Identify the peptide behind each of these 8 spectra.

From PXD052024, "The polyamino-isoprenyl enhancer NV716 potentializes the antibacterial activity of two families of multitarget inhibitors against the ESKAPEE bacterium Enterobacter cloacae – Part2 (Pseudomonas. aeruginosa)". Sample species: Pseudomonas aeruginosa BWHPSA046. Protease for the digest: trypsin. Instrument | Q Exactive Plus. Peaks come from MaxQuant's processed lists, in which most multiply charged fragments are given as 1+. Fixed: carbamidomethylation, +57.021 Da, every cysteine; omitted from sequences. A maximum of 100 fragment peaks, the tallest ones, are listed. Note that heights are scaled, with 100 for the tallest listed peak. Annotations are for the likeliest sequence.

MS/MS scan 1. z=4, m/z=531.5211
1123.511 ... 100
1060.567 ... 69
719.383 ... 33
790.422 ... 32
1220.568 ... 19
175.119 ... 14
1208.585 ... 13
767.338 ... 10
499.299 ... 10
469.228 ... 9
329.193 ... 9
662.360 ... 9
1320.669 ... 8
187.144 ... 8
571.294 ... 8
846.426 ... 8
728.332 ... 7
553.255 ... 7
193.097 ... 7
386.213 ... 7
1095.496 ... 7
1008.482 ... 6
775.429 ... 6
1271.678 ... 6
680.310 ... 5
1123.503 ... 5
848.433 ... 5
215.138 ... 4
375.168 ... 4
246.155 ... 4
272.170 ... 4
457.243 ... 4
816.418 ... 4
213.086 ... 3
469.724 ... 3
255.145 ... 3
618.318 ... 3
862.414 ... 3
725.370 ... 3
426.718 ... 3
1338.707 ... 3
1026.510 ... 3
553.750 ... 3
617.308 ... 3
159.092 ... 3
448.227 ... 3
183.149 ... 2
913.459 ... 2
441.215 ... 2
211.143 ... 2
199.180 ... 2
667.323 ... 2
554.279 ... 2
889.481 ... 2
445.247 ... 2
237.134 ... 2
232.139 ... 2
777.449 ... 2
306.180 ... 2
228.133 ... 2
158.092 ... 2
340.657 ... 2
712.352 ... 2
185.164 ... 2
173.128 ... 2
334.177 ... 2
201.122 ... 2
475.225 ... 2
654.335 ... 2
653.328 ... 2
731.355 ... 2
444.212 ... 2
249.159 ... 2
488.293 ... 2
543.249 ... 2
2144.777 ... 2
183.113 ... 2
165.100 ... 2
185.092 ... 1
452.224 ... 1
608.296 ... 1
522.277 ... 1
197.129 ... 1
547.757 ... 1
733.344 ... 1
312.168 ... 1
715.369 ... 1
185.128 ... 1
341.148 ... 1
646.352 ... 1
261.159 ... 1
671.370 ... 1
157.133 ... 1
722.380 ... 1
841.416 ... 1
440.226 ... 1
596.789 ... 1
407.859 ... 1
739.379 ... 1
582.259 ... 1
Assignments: y1+ at 175.119, y2+ at 272.170, y3+ at 386.213, y4+ at 499.299, y5+ at 662.360, y6+ at 719.383, y7+ at 790.422, y14++ at 722.380, b5+ at 543.249, b6+ at 680.310, b6++ at 340.657, b7+ at 767.338, b9++ at 469.228, b10+ at 1008.482, b11+ at 1123.511, b12+ at 1220.568, b13++ at 667.323, b15++ at 731.355, y1-NH3+ at 158.092, y2-NH3+ at 255.145, y13-H2O+ at 1338.707, b7-H2O++ at 375.168, b8-H2O+ at 862.414, b11-H2O++ at 553.255, b11-NH3++ at 553.750, int LA-CO at 157.133, int SI-CO at 173.128, int SI-H2O at 183.113, int PL-CO at 183.149, int DP-CO at 185.092, int LA at 185.128, int SI at 201.122, int PL at 211.143, int DP at 213.086, int LN at 228.133, int GYL at 334.177
Ranking:
* RADEAHSIGADPLAGYLNPR - 0.99

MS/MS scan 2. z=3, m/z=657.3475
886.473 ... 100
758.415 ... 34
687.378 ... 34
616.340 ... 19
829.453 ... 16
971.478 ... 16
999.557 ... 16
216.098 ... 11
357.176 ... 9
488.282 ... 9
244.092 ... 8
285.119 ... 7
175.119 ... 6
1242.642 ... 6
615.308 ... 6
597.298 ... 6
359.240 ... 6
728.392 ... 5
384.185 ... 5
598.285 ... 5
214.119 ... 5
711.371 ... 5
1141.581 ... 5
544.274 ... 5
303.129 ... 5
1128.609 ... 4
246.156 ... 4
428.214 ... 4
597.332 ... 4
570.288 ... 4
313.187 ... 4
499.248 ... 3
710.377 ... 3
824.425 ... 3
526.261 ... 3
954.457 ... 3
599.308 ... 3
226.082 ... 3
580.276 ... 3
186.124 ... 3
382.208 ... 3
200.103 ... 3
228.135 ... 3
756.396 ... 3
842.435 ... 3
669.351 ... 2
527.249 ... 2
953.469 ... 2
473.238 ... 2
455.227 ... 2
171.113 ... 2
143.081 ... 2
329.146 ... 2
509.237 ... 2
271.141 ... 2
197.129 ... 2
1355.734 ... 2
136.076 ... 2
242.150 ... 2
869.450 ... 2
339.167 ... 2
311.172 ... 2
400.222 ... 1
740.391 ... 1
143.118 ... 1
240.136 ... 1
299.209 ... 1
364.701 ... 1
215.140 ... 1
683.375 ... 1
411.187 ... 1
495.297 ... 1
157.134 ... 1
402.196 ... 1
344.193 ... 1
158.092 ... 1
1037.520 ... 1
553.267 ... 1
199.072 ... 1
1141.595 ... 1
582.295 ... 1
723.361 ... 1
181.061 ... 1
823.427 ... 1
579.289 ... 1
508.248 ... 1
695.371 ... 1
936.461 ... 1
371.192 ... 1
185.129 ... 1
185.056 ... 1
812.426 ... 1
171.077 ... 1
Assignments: y1+ at 175.119, y2+ at 246.156, y3+ at 359.240, y4+ at 488.282, y5+ at 616.340, y6+ at 687.378, y6++ at 344.193, y7+ at 758.415, y8+ at 829.453, y9+ at 886.473, y10+ at 999.557, y11+ at 1128.609, y12+ at 1242.642, y13+ at 1355.734, b2+ at 216.098, b3+ at 303.129, b4+ at 402.196, b5+ at 473.238, b6+ at 544.274, b7+ at 615.308, b8+ at 728.392, b9+ at 842.435, b10+ at 971.478, b12+ at 1141.581, y1-NH3+ at 158.092, y8-NH3+ at 812.426, y9-NH3+ at 869.450, b2-NH3+ at 199.072, b3-H2O+ at 285.119, b4-H2O+ at 384.185, b5-H2O+ at 455.227, b6-H2O+ at 526.261, b6-NH3+ at 527.249, b7-H2O+ at 597.298, b7-NH3+ at 598.285, b8-H2O+ at 710.377, b8-NH3+ at 711.371, b9-H2O+ at 824.425, b10-H2O+ at 953.469, b10-NH3+ at 954.457, int AA at 143.081, int VA-CO at 143.118, int AI-CO at 157.134, int VA at 171.113, int AI at 185.129, int AQ at 200.103, int AAA at 214.119, int NE-H2O at 226.082, int IN at 228.135, int VAA at 242.150, int NE at 244.092, int AAQ at 271.141, int VAAA at 313.187, int AQE at 329.146, int INE-H2O at 339.167, int INE at 357.176, int QEI at 371.192, int AINE at 428.214
Ranking:
* TNSVAAAINELGAAAQEIAR - 0.99

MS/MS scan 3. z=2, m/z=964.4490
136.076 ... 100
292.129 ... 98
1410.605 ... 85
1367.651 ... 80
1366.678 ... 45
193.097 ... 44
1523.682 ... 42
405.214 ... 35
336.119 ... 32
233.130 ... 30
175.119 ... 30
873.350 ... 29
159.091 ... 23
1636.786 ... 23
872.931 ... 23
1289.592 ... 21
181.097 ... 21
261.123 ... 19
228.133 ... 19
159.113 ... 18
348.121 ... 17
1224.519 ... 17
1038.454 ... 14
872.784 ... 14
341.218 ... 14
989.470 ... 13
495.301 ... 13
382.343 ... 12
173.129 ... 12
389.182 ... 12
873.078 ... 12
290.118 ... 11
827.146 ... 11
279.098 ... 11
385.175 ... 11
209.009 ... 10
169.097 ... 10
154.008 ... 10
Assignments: y10+ at 1038.454, y12+ at 1224.519, y14+ at 1410.605, y15+ at 1523.682, y16+ at 1636.786, b2+ at 292.129, b3+ at 405.214, Y immonium at 136.076
Ranking:
* YQLLGESVDDAAGEAFDK - 0.90

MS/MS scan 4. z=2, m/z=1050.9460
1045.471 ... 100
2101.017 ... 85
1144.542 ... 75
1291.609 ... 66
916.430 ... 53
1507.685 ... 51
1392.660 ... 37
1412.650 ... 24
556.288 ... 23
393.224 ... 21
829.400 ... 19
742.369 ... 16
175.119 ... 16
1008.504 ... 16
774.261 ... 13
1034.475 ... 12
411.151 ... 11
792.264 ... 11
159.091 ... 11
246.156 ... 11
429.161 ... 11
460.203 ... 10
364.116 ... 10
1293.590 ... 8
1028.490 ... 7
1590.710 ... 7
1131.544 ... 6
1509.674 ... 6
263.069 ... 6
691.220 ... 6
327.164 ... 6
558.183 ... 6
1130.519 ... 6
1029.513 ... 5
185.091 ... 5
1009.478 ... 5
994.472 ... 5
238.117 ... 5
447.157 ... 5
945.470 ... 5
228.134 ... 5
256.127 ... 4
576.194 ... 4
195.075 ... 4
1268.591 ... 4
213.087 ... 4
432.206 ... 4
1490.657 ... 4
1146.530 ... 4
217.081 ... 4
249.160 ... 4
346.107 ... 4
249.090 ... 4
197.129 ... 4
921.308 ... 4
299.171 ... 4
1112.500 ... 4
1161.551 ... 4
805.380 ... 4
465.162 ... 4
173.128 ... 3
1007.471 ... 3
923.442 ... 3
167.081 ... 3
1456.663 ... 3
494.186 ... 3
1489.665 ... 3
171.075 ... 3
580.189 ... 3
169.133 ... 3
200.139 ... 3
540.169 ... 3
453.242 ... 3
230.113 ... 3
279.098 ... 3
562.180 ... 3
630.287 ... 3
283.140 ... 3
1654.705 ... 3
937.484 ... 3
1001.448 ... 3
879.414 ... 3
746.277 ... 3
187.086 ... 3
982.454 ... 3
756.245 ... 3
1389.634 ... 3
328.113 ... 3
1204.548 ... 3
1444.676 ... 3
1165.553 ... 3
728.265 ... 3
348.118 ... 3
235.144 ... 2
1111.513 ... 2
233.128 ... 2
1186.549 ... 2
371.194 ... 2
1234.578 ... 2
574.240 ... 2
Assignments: y1+ at 175.119, y2+ at 246.156, y3+ at 393.224, y4+ at 556.288, y5+ at 742.369, y6+ at 829.400, y7+ at 916.430, y8+ at 1045.471, y9+ at 1144.542, y10+ at 1291.609, y11+ at 1392.660, y12+ at 1507.685, y12-H2O+ at 1489.665, y12-NH3+ at 1490.657, b2-H2O+ at 213.087, b3-H2O+ at 328.113, b4-H2O+ at 429.161, b5-H2O+ at 576.194, b6-H2O+ at 691.220, b7-H2O+ at 792.264, int TD at 217.081, int TM(+15.99) at 249.090, int M(+15.99)D at 263.069, int DTM(+15.99)-H2O at 346.107, int DTM(+15.99) at 364.116, int TDTM(+15.99) at 465.162, W immonium at 159.091
Ranking:
* ETDTM(+15.99)DTFVESSWYFAR - 0.99

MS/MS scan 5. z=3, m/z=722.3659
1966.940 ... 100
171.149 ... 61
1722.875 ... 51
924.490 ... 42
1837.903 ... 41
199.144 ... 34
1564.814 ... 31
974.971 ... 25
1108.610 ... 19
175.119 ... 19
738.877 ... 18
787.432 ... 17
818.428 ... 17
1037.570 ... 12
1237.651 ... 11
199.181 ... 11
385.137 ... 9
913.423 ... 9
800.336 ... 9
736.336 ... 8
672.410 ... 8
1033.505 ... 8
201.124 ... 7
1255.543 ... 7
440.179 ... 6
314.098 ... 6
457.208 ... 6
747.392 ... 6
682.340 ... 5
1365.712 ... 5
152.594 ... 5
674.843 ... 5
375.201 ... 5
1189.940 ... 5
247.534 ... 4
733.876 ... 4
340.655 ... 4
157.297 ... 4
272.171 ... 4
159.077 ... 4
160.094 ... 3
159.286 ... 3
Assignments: y1+ at 175.119, y3+ at 375.201, y6+ at 672.410, y7+ at 787.432, y8+ at 924.490, y9+ at 1037.570, y10+ at 1108.610, y11+ at 1237.651, y12+ at 1365.712, y13++ at 747.392, y14+ at 1564.814, y15++ at 818.428, y16+ at 1722.875, y17+ at 1837.903, y18+ at 1966.940, y19++ at 1033.505, b2+ at 199.144, y12-NH3++ at 674.843, y13-NH3++ at 738.877, y18-H2O++ at 974.971, a2+ at 171.149, int SA at 159.077
Ranking:
* VVEDSAAQQEALHDALLAER - 0.99

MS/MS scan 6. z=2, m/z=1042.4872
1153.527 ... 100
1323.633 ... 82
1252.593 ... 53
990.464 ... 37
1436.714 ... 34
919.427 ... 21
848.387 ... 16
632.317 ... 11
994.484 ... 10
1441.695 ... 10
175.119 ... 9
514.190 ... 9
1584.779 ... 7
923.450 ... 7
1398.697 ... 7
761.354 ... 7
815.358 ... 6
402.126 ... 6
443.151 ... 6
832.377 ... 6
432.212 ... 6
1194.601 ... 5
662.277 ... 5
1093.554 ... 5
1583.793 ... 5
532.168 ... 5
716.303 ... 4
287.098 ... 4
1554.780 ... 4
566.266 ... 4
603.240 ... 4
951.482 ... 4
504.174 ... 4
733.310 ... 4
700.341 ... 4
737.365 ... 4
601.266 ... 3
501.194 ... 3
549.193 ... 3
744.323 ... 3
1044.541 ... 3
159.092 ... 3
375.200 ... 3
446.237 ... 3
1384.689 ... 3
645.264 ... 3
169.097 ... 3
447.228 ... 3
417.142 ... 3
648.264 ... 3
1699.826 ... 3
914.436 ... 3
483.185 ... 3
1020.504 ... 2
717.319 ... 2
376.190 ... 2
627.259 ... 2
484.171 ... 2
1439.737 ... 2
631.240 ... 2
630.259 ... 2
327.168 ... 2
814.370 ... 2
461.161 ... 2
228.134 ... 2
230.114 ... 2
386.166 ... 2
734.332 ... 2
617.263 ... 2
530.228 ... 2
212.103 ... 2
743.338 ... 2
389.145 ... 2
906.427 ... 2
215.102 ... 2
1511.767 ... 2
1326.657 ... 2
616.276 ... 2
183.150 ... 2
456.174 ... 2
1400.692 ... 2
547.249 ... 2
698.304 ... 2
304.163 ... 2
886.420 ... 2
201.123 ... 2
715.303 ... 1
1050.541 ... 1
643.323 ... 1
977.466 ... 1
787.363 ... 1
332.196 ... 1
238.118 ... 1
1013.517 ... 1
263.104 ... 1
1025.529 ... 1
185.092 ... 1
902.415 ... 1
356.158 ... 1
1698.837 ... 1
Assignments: y1+ at 175.119, y2+ at 304.163, y3+ at 375.200, y4+ at 446.237, y5+ at 632.317, y7+ at 848.387, y8+ at 919.427, y9+ at 990.464, y10+ at 1153.527, y11+ at 1252.593, y13+ at 1436.714, y14+ at 1583.793, y15+ at 1698.837, b2+ at 215.102, b4+ at 386.166, b5+ at 501.194, b6+ at 648.264, b7+ at 761.354, b8+ at 832.377, b13+ at 1323.633, y8-NH3+ at 902.415, b5-H2O+ at 483.185, b5-NH3+ at 484.171, b6-H2O+ at 630.259, b6-NH3+ at 631.240, b7-H2O+ at 743.338, b7-NH3+ at 744.323, b8-H2O+ at 814.370, b8-NH3+ at 815.358, b9-NH3+ at 914.436, int AAS-H2O at 212.103, int AAS at 230.114, int DF at 263.104, int DGN at 287.098, int FLA at 332.196, int DFL at 376.190, int DGND at 402.126, int DFLA at 447.228, W immonium at 159.092
Ranking:
* VDGNDFLAVYAASEWAAER - 0.99

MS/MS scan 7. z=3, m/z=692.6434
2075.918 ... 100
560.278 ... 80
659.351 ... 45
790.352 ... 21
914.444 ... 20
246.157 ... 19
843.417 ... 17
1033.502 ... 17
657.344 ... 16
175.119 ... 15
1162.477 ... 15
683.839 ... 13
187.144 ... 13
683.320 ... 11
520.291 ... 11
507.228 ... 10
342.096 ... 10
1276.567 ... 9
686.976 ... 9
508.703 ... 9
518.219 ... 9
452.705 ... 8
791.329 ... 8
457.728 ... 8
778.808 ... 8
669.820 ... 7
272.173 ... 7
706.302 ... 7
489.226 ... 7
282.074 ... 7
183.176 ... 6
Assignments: y1+ at 175.119, y2+ at 272.173, y4+ at 520.291, y5+ at 657.344, y7+ at 843.417, y8+ at 914.444, y8++ at 457.728, b6+ at 790.352, b7++ at 452.705, b9+ at 1162.477, b13++ at 778.808, b8-NH3++ at 508.703, precursor-NH3+++ at 686.976, precursor+ at 2075.918
Ranking:
* RFNEENNEEAGEHFTPR - 0.99

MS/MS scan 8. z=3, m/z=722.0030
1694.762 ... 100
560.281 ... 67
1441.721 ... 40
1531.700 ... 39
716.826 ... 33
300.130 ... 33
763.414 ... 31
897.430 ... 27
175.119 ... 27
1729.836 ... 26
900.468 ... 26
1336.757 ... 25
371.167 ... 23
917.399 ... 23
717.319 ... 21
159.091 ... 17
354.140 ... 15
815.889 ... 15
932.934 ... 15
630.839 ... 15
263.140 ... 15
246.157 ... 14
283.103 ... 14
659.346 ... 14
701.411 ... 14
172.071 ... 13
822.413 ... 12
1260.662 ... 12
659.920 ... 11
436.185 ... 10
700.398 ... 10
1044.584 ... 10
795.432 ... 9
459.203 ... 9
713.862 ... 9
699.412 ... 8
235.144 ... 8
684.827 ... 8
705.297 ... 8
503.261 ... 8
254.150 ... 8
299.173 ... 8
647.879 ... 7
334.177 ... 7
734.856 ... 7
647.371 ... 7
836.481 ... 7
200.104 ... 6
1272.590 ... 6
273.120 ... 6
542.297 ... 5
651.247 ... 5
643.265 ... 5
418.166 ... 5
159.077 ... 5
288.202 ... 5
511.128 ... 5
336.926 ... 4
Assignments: y1+ at 175.119, y2+ at 288.202, y7+ at 763.414, y8+ at 900.468, y12+ at 1272.590, y13++ at 716.826, y14+ at 1531.700, y15+ at 1694.762, y16++ at 897.430, y17++ at 932.934, b2+ at 172.071, b3+ at 300.130, b4+ at 371.167, y7-CH4SO+ at 699.412, y16-CH4SO+ at 1729.836, b3-NH3+ at 283.103, b4-NH3+ at 354.140, int SA at 159.077, int QA at 200.104, int VY-CO at 235.144, int VY at 263.140, int QAV at 299.173, int AVY at 334.177
Ranking:
* GNQAVYVCADDAHGSAIM(+15.99)LR - 0.99